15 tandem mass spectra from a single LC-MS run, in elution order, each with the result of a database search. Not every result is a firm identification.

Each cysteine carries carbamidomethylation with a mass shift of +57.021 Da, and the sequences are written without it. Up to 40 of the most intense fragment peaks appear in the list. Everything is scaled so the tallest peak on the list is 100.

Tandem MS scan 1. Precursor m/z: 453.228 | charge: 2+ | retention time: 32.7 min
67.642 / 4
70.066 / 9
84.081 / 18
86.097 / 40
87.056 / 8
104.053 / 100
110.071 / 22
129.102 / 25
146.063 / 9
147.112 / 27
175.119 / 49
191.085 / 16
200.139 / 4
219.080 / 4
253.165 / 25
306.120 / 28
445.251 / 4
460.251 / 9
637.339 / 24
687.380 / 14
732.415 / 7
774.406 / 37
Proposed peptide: MSNINQAK (moderate)
Peak assignments: 104.053: imm M, 86.097: imm L/I, 774.406: y7, 147.112: y1, 129.102: y1-18, 84.081: imm K-17, 191.085: a2, 687.380: y6, 460.251: y4, 87.056: imm N, 219.080: b2, 200.139: y2-18

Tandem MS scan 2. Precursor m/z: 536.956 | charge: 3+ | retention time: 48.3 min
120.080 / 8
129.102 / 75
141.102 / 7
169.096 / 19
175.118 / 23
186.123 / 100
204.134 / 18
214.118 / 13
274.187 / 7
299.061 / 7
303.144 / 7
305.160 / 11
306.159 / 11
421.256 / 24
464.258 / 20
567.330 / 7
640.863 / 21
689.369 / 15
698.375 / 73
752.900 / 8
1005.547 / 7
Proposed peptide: no reliable match

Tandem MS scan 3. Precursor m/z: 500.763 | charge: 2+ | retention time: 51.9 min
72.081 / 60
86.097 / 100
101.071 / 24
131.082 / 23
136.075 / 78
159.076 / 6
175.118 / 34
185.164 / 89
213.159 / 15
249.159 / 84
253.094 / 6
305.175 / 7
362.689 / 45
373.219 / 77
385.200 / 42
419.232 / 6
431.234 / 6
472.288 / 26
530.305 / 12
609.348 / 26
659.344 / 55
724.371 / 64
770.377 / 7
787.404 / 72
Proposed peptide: YIDHVPTR (strong)
Molecular formula: C45H69N13O13
Monoisotopic mass: 999.5138 Da
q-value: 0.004
Source protein: VacJ lipoprotein (vacJ, Q88KX6)
Order taken from the database: P6-T7
Peak assignments: 86.097: imm L/I, 249.159: a2, 136.075: imm Y, 373.219: y3, 724.371: y6, 72.081: imm V, 362.689: y6^2, 175.118: y1, 609.348: y5, 472.288: y4, 305.175: y5^2, 419.232: y7^2, 253.094: internal DH

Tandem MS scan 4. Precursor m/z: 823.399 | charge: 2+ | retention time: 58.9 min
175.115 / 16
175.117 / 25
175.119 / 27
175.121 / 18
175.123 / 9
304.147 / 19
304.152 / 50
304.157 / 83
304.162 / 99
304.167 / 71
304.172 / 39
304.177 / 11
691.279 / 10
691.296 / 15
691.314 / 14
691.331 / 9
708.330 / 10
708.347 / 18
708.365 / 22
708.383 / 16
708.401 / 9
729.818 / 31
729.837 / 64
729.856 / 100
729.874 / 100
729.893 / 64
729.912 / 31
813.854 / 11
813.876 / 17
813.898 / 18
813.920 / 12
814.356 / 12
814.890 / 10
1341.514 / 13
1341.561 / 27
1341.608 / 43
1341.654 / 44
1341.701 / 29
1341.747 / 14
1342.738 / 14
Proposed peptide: unassigned

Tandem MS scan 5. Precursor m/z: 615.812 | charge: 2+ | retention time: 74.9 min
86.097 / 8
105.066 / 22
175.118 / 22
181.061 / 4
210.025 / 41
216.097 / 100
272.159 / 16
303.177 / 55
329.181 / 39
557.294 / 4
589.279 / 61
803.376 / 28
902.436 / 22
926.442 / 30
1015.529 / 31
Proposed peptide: SQLVVDPSEEK (strong)
Molecular formula: C52H87N13O21
Monoisotopic mass: 1229.6139 Da
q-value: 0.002
Source protein: DUF1820 family protein (PP_4786, Q88DN8)
Order taken from the database: S1-Q2, V5-D6, P7-K11
Peak assignments: 216.097: b2, 589.279: y5, 329.181: b3, 1015.529: y9, 803.376: y7, 902.436: y8, 86.097: imm L/I

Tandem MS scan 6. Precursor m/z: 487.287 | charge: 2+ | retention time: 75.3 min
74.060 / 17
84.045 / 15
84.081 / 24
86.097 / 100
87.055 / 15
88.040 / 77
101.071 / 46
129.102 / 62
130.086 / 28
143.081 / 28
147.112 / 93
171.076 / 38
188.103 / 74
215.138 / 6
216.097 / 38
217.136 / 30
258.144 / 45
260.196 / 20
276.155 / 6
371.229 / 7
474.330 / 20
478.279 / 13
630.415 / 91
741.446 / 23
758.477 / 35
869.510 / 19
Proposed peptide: NTQGVTLIK (strong)
Molecular formula: C42H76N12O14
Monoisotopic mass: 972.5604 Da
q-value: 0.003
Source protein: DNA gyrase subunit A (gyrA, Q88M08)
Order taken from the database: N1-T2, G4-V5, T6-L7
Peak assignments: 86.097: imm L/I, 147.112: y1, 630.415: y6, 188.103: a2, 129.102: y1-18, 101.071: imm Q, 258.144: internal GVT, 216.097: b2, 758.477: y7, 130.086: y1-17, 84.081: imm K-17, 741.446: y7-17, 474.330: y4, 260.196: y2, 74.060: imm T, 87.055: a1, 84.045: imm Q-17, 478.279: precursor-18^2, 371.229: y7-17^2, 215.138: internal TL

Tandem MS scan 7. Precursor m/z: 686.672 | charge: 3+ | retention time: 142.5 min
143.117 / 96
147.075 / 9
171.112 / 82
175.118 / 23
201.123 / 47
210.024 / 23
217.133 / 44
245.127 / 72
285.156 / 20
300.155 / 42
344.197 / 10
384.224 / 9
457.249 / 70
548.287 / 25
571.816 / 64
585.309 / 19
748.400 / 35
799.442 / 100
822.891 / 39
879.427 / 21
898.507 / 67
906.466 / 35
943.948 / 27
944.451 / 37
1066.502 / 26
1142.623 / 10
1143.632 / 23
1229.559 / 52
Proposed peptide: no confident match

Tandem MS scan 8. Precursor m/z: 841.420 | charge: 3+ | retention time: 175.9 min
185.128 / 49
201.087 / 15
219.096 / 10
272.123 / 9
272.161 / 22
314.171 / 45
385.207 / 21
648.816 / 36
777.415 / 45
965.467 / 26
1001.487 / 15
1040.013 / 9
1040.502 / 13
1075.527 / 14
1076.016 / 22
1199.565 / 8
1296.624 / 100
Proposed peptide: none found

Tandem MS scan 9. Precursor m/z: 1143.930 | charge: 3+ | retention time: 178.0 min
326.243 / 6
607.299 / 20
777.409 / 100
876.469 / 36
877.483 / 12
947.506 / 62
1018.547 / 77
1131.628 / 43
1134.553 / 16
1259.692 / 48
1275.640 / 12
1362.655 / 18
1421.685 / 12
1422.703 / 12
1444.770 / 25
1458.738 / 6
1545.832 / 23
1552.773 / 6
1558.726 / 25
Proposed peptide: no peptide assigned

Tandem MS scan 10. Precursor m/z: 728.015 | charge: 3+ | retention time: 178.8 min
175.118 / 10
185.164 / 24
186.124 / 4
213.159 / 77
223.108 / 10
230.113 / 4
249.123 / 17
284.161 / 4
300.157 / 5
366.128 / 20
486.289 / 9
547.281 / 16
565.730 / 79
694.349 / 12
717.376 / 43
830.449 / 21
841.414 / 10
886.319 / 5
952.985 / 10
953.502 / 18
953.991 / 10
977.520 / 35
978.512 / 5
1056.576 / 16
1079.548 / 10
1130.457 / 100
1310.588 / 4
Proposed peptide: unidentified

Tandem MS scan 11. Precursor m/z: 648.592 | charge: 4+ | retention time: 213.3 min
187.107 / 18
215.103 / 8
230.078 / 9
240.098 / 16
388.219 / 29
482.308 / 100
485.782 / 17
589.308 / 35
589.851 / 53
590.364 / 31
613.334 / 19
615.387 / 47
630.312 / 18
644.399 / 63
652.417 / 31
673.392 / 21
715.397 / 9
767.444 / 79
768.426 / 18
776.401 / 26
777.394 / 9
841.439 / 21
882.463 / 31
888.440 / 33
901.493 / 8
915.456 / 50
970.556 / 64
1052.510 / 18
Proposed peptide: unknown

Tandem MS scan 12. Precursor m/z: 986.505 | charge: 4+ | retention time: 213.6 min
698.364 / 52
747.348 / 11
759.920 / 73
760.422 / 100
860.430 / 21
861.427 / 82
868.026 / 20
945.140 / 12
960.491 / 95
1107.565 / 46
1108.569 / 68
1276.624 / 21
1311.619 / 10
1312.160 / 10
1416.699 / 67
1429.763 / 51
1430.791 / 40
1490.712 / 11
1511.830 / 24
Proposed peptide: not identified

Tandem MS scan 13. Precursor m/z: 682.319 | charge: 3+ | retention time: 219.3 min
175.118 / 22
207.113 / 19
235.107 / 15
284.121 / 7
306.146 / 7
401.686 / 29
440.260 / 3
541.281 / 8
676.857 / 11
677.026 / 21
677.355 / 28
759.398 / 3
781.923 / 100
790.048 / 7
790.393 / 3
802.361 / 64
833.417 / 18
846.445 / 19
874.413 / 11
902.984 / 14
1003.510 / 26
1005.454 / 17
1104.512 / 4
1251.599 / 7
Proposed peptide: unassigned

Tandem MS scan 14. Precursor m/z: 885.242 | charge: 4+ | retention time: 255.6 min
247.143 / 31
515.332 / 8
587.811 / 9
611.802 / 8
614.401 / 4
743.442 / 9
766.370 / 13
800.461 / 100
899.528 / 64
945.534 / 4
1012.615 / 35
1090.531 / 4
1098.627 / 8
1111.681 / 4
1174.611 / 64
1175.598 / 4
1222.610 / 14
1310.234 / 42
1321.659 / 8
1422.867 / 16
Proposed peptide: not identified

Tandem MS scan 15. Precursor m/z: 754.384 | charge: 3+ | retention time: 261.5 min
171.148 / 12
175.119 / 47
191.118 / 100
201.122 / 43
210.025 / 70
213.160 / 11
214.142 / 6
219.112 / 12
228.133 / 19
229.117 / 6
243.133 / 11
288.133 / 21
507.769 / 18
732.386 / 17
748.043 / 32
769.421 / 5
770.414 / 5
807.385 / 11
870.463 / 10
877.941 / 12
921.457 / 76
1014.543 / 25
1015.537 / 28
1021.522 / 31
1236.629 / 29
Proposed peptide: no peptide assigned

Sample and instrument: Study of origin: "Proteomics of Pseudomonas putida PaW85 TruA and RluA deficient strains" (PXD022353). The sample originates from Pseudomonas putida KT2440. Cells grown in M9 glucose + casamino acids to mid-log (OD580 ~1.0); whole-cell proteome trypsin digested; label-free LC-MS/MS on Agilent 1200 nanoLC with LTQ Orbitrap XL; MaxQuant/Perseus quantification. Recorded for this sample: strain: PaW85 (KT2440 isogenic); material: whole cells; genotype: rluA deletion; medium: M9 glucose + casamino acids; time: mid-log phase. The peptides result from digestion with trypsin. MS/MS acquired on LTQ Orbitrap XL.